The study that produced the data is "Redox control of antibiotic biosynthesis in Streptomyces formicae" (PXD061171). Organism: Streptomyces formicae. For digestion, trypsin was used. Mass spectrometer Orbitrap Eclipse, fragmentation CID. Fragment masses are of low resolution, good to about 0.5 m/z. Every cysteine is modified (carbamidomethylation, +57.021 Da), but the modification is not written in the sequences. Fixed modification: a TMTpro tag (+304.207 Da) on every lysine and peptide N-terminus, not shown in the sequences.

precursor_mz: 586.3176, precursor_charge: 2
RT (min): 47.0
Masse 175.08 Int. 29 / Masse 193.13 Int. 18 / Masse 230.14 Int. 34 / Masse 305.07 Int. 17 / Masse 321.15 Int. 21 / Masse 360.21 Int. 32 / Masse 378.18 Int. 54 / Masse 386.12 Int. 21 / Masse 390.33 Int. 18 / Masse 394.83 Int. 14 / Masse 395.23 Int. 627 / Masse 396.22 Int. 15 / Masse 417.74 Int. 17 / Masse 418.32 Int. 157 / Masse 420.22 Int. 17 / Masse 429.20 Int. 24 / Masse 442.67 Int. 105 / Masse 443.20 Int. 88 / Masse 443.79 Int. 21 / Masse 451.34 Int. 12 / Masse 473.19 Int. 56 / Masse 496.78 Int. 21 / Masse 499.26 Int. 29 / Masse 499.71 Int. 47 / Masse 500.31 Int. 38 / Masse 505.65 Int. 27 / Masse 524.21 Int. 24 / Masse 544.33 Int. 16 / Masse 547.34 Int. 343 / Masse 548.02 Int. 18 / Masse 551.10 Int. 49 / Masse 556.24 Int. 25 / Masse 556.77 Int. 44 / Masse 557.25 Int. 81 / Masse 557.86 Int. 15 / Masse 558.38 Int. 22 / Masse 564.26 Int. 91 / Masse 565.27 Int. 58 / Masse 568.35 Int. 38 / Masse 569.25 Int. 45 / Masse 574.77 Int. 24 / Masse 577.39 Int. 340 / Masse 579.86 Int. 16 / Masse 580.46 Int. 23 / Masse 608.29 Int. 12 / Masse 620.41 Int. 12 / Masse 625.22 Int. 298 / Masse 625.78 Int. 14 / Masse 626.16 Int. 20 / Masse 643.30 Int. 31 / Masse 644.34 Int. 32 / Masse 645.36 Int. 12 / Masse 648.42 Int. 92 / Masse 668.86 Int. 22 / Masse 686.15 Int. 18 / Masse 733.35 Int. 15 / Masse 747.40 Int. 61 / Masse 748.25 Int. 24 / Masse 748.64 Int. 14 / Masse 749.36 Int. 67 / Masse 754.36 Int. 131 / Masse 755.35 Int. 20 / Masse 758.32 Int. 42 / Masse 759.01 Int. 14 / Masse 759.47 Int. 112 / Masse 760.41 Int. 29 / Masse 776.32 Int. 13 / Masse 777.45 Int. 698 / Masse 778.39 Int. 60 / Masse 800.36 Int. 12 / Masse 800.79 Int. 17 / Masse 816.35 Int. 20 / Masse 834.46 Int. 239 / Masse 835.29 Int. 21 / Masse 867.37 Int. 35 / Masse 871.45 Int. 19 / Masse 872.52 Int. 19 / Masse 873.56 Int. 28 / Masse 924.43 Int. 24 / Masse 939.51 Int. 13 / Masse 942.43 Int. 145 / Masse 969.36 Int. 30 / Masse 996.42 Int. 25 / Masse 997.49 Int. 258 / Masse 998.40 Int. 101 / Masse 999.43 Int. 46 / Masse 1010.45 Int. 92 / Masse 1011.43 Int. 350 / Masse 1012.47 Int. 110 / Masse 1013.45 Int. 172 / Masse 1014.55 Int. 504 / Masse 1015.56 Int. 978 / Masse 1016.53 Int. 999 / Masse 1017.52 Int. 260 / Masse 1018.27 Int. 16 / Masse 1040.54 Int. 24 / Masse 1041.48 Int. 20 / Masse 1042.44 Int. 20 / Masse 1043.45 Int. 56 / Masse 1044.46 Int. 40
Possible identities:
1. LETEGYR, 0.99
Mods: only the fixed ones
Elemental formula: C45[13C]7H83N11[15N]2O17
Monoisotopic mass: 1170.6205 Da
Error: +0.1 ppm
Explained intensity: 39%
Cleavages seen: 6 of 6
Organism: Streptomyces formicae
Neutral mass: 1170.621 Da
Residues whose order the peaks leave open: none
Peak identities:
m/z 175.08: y1
m/z 395.23: y3
m/z 524.21: y4
m/z 625.22: y5
m/z 754.36: y6
m/z 418.32: b1
m/z 547.34: b2
m/z 648.42: b3
m/z 777.45: b4
m/z 834.46: b5
m/z 997.49: b6
m/z 321.15: y2-NH3
m/z 759.47: b4-H2O
m/z 577.39: prec-H2O(2+)
m/z 396.22: y3 isotope
m/z 755.35: y6 isotope
m/z 760.41: b4-H2O isotope
m/z 778.39: b4 isotope
m/z 835.29: b5 isotope
m/z 998.40: b6 isotope